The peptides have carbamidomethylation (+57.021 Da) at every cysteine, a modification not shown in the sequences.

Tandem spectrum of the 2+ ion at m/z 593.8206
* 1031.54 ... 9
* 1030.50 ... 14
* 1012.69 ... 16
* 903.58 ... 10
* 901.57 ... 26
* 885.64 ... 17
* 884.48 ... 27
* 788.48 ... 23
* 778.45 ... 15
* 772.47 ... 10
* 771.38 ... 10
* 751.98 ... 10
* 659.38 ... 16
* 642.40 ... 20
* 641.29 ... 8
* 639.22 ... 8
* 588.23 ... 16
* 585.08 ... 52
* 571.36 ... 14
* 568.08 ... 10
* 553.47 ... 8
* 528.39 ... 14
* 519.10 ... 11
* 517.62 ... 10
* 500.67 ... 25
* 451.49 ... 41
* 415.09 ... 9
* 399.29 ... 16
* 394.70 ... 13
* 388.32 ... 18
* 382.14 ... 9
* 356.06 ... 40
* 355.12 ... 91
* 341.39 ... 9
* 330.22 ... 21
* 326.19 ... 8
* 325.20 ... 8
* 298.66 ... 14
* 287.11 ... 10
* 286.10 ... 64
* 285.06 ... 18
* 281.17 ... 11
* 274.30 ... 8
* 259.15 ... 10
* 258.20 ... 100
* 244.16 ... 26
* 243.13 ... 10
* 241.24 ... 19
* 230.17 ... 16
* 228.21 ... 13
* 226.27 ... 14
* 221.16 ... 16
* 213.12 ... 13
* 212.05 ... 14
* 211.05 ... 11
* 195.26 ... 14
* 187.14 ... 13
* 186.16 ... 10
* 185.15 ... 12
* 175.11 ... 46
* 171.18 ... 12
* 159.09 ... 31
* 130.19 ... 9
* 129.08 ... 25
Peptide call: WVIEAAEGRR
Conf.: 0.99
Elemental formula: C52H83N17O15; Monoisotopic mass: 1185.6255 Da; Precursor error: +1.0 ppm; Organism: Homo sapiens; Precursor neutral mass: 1185.627 Da
What each peak is: y1 at 175.11 | a2 at 258.20 | b2 at 286.10 | y6^2 at 330.22 | y3 at 388.32 | b3 at 399.29 | y8^2 at 451.49 | b4 at 528.39 | y5-17 or a5 at 571.36 | precursor-18^2 at 585.08 | y5 at 588.23 | y6-17 or a6 at 642.40 | y6 at 659.38 | y7 at 788.48 | y8-17 at 884.48 | y8-17 isotope at 885.64 | y8 at 901.57 | b9 at 1012.69

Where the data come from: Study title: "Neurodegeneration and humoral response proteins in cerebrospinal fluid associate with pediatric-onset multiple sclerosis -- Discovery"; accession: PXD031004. The sample was taken from Homo sapiens. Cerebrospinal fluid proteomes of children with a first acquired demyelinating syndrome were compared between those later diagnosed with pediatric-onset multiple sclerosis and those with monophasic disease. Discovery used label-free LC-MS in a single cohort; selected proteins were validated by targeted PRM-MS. Sample conditions: material: cerebrospinal fluid; time: first demyelinating attack. The peptides result from digestion with trypsin. Mass spectrometer used: Orbitrap Fusion. The fragment scans are low resolution (about ±0.5 m/z).